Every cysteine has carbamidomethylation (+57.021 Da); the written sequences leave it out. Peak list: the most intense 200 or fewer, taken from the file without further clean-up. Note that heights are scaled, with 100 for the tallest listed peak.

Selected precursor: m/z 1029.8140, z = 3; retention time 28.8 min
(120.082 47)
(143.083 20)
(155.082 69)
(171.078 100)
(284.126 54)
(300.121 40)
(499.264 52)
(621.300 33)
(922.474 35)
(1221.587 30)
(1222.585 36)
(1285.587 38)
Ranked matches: none found
Measured neutral mass: 3086.420 Da

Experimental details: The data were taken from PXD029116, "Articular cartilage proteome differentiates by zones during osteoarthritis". The sample derives from Homo sapiens. The sample: material: articular cartilage; extract: superficial zone. Cleavage enzyme: trypsin. MS/MS acquired on Q Exactive.